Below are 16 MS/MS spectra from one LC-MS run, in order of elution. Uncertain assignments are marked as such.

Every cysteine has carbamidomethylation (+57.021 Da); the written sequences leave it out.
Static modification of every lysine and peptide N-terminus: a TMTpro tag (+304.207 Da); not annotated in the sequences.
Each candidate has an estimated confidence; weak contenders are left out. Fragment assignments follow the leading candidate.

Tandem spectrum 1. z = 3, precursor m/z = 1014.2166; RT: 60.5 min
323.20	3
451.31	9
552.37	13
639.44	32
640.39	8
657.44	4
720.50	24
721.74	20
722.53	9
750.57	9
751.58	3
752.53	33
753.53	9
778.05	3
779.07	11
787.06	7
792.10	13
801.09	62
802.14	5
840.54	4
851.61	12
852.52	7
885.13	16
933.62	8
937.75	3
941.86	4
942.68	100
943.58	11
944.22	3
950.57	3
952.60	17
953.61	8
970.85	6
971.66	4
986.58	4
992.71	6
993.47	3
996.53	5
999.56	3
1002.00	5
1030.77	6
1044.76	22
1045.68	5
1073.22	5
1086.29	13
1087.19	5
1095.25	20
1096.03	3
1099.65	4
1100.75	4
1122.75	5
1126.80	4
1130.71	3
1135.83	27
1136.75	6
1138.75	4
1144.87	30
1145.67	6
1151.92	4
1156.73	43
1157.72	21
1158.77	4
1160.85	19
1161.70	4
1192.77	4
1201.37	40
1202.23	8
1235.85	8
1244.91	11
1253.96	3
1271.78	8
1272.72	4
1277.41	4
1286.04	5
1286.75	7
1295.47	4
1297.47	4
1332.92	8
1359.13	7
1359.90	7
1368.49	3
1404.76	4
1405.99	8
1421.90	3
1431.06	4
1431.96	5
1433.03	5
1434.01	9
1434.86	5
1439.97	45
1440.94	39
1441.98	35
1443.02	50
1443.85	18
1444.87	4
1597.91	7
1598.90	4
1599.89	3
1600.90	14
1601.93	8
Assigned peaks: no ion series assigned
Putative peptide: no peptide assigned
Neutral mass: 3039.628 Da

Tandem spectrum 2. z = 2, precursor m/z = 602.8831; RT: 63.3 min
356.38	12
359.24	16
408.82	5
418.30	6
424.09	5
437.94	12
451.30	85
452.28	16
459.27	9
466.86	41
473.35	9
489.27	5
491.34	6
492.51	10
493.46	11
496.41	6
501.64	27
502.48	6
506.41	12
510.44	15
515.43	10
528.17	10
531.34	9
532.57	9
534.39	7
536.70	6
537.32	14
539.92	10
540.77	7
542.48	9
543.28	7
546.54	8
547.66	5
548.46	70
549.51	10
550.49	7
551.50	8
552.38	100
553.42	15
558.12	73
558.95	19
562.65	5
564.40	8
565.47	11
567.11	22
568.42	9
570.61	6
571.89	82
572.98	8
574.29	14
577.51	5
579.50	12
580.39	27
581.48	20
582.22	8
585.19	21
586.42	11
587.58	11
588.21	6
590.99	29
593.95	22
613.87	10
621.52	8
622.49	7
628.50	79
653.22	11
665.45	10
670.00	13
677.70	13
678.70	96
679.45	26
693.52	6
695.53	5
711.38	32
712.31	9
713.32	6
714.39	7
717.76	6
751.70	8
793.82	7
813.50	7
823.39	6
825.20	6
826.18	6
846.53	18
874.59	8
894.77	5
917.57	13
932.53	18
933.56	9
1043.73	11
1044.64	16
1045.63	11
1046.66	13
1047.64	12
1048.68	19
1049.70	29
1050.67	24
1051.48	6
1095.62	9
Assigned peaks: 359.24 is y3, 473.35 is b2-H2O, 491.34 is b2, 593.95 is prec-H2O 2+, 714.39 is y6, 813.50 is y7, 846.53 is b5, 917.57 is b6
Putative peptide: SVLLEAIR, probability 55%
Neutral mass: 1203.752 Da

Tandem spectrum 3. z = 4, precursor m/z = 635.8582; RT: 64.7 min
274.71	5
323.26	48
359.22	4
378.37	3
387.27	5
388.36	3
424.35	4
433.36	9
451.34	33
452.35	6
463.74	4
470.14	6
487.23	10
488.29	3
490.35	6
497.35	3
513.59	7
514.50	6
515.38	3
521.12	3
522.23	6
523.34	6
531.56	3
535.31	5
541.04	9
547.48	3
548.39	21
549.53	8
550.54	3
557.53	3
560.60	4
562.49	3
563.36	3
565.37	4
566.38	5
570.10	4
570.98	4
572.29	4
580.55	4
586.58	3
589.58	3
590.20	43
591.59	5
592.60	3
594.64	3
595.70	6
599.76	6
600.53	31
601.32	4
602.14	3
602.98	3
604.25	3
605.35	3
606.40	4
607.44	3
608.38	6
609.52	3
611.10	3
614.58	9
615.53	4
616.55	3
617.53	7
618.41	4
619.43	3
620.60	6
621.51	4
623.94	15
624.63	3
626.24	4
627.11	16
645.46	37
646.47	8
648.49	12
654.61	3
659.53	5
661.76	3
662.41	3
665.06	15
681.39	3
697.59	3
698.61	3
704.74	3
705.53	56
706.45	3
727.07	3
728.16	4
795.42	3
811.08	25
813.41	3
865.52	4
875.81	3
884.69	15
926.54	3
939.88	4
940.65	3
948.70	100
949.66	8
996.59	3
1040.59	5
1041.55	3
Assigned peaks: 323.26 is y3 2+, 433.36 is y1-H2O, 451.34 is y1, 452.35 is y1 M+1, 548.39 is y2, 549.53 is y2 M+1, 617.53 is b4, 618.41 is b4 M+1, 645.46 is y3, 646.47 is y3 M+1, 648.49 is b10 2+, 705.53 is b11 2+, 811.08 is b13 2+, 884.69 is b14 2+, 948.70 is b15 2+
Putative peptide: SPAGSIVHELNPNFQPPK, probability 95%
Monoisotopic mass: 2539.4044 Da
Error: -0.3 ppm
Explained intensity: 47%
Neutral mass: 2539.404 Da

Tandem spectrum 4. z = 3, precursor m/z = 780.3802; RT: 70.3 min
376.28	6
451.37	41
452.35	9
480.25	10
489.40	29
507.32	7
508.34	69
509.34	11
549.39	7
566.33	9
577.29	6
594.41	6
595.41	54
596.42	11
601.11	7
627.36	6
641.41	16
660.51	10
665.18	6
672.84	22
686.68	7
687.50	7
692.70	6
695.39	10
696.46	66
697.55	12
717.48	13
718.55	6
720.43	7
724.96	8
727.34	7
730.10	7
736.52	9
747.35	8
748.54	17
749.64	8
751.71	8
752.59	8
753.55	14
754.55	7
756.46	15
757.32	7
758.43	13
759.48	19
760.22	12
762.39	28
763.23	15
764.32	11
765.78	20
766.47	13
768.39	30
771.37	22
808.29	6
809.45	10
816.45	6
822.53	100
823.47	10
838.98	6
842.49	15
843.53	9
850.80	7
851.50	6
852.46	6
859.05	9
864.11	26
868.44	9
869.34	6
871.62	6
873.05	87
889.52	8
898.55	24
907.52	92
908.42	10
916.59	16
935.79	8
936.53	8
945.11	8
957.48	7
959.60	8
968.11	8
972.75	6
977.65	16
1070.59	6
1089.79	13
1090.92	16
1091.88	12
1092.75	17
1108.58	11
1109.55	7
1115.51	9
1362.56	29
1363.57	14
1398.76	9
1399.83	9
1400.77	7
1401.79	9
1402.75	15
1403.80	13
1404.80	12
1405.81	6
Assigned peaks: 451.37 is y1, 452.35 is y1 M+1, 489.40 is y7 2+, 508.34 is y2, 509.34 is y2 M+1, 595.41 is y3, 596.42 is y3 M+1, 672.84 is b8-H2O 2+, 696.46 is y4, 697.55 is y4 M+1, 736.52 is y11 2+, 765.78 is b10 2+, 809.45 is y5, 822.53 is b11 2+, 864.11 is b12-H2O 2+, 868.44 is b4, 869.34 is b4 M+1, 873.05 is b12 2+, 907.52 is b13-H2O 2+, 945.11 is b14 2+, 959.60 is y7-H2O, 977.65 is y7, 1115.51 is b6, 1362.56 is b8, 1363.57 is b8 M+1
Putative peptide: WDDFSCSCPALTSGK, probability 98%
Monoisotopic mass: 2338.1219 Da
Error: -1.3 ppm
Explained intensity: 50%
Neutral mass: 2338.119 Da

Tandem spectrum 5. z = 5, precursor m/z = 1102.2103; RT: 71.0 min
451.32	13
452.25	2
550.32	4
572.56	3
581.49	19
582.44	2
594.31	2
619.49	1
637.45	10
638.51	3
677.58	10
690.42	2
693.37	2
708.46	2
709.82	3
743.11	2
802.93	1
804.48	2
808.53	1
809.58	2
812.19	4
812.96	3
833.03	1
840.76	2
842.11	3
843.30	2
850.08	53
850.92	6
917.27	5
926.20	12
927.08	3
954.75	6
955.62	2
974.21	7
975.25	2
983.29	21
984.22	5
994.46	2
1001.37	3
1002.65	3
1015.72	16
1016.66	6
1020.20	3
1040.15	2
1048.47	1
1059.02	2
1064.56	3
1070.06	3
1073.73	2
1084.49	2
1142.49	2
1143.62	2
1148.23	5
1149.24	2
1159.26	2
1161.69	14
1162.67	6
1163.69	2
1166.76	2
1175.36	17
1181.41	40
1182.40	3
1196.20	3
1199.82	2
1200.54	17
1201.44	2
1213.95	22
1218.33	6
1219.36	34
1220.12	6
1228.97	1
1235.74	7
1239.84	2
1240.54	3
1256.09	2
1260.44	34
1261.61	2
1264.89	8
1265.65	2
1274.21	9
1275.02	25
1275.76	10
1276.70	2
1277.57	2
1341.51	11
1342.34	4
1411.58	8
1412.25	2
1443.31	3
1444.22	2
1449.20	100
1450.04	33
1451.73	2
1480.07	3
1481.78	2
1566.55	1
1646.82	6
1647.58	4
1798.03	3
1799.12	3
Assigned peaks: no ion series assigned
Putative peptide: unidentified
Neutral mass: 5506.015 Da

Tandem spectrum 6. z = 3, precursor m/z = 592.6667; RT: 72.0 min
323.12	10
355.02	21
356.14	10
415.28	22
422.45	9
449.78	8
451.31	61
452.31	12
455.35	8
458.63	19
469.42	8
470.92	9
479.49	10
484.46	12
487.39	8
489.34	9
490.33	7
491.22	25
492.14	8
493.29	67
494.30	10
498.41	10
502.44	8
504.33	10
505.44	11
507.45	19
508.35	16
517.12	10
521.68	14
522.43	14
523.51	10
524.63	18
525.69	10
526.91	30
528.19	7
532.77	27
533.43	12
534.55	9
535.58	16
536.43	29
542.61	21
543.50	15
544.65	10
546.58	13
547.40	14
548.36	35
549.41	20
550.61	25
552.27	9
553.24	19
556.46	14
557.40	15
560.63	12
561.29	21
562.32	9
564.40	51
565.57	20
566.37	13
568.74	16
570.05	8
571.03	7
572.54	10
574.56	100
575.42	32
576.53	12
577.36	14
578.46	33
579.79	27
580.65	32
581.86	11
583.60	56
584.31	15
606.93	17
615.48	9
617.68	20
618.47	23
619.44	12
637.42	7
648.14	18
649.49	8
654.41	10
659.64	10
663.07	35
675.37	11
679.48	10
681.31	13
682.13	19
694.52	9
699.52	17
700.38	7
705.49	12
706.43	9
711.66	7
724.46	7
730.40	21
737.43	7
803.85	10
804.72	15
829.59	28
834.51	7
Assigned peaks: 451.31 is y1, 452.31 is y1 M+1, 526.91 is b7 2+, 533.43 is b2, 536.43 is y6 2+, 564.40 is y2, 565.57 is y2 M+1, 606.93 is b8 2+, 705.49 is b4, 724.46 is y3, 834.51 is b5
Putative peptide: LDATEFACLK, probability 85%
Monoisotopic mass: 1774.9785 Da
Error: -0.1 ppm
Explained intensity: 15%
Neutral mass: 1774.978 Da

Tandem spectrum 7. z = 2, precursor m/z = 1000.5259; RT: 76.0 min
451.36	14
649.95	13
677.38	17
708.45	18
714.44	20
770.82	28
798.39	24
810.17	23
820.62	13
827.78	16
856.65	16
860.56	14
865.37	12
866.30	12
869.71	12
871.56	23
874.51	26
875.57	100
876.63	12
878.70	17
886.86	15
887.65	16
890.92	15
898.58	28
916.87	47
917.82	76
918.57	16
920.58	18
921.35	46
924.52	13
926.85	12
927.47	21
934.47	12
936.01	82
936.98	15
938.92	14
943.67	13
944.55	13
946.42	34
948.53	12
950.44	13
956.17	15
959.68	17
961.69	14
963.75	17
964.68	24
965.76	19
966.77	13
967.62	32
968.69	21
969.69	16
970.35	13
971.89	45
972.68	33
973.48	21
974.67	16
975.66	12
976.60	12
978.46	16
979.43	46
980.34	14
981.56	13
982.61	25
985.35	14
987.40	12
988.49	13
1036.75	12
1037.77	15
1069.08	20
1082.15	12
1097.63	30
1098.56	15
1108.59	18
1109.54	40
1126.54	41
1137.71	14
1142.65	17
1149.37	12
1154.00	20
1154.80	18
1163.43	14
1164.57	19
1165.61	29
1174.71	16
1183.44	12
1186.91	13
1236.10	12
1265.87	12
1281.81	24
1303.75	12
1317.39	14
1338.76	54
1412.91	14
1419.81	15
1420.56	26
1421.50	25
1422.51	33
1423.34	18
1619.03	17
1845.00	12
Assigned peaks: no ion series assigned
Putative peptide: unassigned
Neutral mass: 1999.037 Da

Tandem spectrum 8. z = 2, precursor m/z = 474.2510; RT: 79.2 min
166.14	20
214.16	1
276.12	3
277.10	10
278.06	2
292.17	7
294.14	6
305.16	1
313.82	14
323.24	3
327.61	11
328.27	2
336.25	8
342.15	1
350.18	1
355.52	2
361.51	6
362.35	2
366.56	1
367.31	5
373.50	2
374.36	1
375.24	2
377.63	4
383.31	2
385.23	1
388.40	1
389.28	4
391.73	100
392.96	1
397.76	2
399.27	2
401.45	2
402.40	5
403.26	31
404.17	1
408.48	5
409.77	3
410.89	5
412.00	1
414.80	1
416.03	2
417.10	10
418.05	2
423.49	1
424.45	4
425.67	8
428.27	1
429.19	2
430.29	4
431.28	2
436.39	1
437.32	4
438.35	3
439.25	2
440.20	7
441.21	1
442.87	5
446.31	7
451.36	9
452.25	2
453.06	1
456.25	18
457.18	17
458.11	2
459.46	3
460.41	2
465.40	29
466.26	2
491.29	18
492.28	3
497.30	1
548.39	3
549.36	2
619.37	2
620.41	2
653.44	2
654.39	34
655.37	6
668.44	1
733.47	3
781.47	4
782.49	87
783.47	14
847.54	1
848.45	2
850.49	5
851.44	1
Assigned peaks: no ion series assigned
Putative peptide: not identified
Neutral mass: 946.487 Da

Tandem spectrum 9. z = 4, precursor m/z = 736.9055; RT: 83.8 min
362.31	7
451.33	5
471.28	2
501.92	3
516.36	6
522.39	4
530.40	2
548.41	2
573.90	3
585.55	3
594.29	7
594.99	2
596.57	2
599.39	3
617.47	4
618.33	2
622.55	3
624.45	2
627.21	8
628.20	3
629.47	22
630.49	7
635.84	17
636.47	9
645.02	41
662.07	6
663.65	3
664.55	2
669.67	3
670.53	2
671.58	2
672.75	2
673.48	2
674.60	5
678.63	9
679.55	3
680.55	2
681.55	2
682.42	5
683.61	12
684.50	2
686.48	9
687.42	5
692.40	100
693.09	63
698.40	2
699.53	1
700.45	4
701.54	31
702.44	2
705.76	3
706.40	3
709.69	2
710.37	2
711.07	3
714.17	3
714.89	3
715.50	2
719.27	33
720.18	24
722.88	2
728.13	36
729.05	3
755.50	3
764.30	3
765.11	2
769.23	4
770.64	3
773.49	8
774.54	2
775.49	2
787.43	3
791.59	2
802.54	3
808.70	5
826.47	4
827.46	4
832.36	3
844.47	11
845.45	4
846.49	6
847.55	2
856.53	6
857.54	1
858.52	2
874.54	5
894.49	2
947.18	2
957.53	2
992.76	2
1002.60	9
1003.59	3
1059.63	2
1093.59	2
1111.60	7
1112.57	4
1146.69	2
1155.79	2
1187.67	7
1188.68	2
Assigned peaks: no ion series assigned
Putative peptide: no reliable match
Neutral mass: 2943.593 Da

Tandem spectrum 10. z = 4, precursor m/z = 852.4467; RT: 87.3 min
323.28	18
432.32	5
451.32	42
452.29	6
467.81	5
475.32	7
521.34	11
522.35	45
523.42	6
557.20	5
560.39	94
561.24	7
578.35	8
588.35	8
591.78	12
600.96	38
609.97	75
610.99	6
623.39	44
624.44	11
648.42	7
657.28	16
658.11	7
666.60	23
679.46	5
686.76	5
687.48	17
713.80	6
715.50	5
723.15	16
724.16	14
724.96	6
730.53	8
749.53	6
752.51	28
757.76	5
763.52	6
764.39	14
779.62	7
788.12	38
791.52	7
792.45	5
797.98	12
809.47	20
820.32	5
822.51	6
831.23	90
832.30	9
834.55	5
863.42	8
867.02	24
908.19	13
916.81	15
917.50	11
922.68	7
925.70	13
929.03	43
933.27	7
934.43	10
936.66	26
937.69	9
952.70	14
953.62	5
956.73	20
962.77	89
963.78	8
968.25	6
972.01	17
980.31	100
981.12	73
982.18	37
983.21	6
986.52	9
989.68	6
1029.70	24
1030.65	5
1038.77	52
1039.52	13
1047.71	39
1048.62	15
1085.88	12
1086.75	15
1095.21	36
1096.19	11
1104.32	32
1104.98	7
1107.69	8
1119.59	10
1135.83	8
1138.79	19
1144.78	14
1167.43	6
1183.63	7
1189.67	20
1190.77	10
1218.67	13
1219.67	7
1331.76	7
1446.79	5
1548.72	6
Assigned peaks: no ion series assigned
Putative peptide: no peptide assigned
Neutral mass: 3405.758 Da

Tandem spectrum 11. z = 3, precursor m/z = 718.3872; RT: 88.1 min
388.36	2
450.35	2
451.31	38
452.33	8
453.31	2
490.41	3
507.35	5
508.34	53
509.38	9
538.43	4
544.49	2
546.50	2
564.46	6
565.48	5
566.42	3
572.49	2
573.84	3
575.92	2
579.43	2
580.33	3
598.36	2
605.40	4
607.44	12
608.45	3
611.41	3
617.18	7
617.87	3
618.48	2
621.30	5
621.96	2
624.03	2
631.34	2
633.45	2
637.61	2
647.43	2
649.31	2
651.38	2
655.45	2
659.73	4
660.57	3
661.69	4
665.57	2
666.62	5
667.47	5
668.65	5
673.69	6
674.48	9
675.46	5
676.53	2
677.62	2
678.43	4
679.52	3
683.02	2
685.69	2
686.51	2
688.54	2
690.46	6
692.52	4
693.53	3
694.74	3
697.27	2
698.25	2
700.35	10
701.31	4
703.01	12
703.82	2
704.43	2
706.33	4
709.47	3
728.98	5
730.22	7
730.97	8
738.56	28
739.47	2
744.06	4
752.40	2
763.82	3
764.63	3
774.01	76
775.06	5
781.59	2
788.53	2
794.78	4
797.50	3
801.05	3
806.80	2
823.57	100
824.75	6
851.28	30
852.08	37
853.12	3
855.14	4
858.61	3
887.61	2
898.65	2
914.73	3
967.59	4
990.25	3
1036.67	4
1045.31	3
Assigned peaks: 451.31 is y1, 452.33 is y1 M+1, 508.34 is y2, 509.38 is y2 M+1, 607.44 is y3, 608.45 is y3 M+1, 678.43 is y4, 703.01 is b8 2+, 738.56 is b9 2+, 774.01 is b10 2+, 823.57 is b11 2+, 852.08 is b12 2+
Putative peptide: YEELECLYAAVGK, probability 80%
Neutral mass: 2152.140 Da

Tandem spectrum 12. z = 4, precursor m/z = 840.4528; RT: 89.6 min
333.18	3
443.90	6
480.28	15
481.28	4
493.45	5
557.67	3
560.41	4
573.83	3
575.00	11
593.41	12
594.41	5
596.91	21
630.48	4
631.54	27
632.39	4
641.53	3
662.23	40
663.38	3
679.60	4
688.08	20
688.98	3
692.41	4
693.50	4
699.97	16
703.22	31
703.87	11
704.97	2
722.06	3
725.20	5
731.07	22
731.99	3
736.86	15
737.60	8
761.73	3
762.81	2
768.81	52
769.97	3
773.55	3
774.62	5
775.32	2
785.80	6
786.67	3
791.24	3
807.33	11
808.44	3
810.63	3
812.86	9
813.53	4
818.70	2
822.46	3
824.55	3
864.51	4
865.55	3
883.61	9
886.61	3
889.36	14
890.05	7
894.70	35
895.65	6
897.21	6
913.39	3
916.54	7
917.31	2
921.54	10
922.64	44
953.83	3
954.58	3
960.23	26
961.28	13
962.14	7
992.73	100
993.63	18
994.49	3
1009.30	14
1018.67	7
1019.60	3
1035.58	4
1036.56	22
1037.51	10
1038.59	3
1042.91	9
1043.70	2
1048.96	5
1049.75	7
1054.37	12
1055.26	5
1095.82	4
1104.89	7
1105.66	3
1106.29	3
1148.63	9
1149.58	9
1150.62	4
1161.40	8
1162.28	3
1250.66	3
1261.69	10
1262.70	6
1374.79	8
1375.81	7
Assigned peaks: no ion series assigned
Putative peptide: no confident match
Neutral mass: 3357.782 Da

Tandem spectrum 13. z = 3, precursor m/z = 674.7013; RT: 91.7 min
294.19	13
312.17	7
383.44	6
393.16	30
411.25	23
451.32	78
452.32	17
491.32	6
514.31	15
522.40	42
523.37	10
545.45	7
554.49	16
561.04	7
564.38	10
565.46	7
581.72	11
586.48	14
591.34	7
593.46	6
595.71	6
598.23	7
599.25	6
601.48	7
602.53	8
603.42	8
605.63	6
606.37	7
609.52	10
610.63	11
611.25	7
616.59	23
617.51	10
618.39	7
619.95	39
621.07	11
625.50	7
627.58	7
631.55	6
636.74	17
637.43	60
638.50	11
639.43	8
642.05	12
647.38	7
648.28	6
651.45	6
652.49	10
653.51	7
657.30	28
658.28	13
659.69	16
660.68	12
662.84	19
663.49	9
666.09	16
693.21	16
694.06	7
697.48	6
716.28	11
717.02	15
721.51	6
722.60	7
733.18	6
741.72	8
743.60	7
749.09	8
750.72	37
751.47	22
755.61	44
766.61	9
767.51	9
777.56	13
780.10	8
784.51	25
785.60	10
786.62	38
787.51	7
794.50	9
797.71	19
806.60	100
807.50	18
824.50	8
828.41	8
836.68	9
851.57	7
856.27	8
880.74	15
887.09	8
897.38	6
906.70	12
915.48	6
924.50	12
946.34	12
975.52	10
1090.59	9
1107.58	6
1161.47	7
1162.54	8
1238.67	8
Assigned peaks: no ion series assigned
Putative peptide: unknown
Neutral mass: 2021.082 Da

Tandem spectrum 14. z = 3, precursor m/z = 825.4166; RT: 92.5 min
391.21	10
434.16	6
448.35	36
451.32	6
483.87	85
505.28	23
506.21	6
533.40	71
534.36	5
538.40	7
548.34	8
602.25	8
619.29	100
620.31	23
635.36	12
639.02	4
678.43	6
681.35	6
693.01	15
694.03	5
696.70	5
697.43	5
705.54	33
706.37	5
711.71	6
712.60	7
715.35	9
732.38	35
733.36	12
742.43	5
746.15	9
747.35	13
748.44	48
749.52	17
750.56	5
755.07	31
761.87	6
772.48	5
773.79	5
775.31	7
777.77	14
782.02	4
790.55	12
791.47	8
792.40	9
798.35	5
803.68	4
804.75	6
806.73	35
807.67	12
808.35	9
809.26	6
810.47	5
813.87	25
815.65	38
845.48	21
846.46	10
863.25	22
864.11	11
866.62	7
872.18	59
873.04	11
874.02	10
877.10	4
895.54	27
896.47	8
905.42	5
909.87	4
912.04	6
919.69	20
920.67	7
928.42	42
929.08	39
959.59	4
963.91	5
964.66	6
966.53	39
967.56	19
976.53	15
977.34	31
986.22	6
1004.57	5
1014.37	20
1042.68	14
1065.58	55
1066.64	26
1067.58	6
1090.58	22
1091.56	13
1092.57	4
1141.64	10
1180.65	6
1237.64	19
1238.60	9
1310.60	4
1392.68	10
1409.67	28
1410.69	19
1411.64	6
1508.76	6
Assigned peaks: 391.21 is y3, 448.35 is y4, 483.87 is b7 2+, 505.28 is y5, 506.21 is y5 M+1, 533.40 is b8 2+, 602.25 is y6-NH3, 619.29 is y6, 620.31 is y6 M+1, 635.36 is b4, 715.35 is y7-NH3, 732.38 is y7, 733.36 is y7 M+1, 748.44 is b5, 845.48 is y8, 846.46 is y8 M+1, 895.54 is b6, 896.47 is b6 M+1, 928.42 is b15 2+, 966.53 is b7, 967.56 is b7 M+1, 976.53 is y9, 1004.57 is b17-H2O 2+, 1065.58 is b8, 1066.64 is b8 M+1, 1090.58 is y10, 1091.56 is y10 M+1, 1237.64 is y11, 1238.60 is y11 M+1
Putative peptide: GDSALFAVNGFNMLINGGSER isolated at M+1, probability 90%
Monoisotopic mass: 2472.2392 Da
Explained intensity: 50%
Neutral mass: 2473.228 Da (M+1 peak)

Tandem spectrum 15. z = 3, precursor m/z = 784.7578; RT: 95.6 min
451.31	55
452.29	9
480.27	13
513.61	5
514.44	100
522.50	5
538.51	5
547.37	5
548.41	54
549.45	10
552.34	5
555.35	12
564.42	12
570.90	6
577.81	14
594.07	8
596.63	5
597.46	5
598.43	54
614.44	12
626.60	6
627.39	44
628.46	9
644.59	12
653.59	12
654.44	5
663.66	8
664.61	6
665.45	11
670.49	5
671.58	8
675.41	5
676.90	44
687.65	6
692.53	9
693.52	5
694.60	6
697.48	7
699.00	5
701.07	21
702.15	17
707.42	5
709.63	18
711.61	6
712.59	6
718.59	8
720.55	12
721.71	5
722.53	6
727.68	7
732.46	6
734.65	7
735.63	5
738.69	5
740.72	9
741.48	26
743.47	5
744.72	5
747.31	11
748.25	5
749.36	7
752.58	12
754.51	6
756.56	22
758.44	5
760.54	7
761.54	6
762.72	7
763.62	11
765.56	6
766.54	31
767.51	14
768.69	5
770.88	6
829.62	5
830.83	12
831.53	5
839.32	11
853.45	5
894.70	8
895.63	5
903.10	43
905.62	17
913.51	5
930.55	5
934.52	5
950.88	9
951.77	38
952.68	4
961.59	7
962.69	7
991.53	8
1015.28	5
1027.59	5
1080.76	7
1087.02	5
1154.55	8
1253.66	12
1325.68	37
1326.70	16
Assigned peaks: no ion series assigned
Putative peptide: unidentified
Neutral mass: 2351.252 Da

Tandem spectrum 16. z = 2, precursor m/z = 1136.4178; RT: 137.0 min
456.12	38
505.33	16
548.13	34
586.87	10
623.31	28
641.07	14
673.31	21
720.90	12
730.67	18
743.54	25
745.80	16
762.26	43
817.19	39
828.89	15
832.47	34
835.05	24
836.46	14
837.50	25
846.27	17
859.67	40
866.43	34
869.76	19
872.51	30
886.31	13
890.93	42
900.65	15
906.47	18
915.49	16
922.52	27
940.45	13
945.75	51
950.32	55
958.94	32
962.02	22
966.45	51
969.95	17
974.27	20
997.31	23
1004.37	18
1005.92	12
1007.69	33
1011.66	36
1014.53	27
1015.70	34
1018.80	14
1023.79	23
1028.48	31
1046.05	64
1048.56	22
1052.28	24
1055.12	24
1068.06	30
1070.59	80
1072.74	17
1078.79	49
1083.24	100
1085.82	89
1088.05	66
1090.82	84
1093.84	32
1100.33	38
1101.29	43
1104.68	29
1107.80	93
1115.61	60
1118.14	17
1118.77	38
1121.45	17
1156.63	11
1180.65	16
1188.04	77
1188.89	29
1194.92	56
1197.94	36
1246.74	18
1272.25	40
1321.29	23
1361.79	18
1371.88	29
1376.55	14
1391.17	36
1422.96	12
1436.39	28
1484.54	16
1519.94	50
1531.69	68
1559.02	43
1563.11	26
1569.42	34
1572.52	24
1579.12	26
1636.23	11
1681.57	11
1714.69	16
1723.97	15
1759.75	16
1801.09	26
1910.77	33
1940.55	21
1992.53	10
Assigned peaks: no ion series assigned
Putative peptide: none found
Neutral mass: 2270.821 Da

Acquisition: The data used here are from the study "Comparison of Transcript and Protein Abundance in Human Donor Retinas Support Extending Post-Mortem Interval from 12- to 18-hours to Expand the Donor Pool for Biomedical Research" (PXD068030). The material is from Homo sapiens. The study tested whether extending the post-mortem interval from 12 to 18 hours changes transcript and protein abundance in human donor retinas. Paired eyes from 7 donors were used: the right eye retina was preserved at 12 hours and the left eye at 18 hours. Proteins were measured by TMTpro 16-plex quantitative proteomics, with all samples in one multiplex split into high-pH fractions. Conditions of this sample: material: retina (macular punch inferior to fovea); mixed in multiplex: post-mortem interval 12 h and 18 h, 7 donors; fraction: high pH fraction 29% acetonitrile. Enzyme: trypsin. Note that the data were acquired on Orbitrap Eclipse with CID fragmentation. Fragment m/z values are accurate only to about 0.5.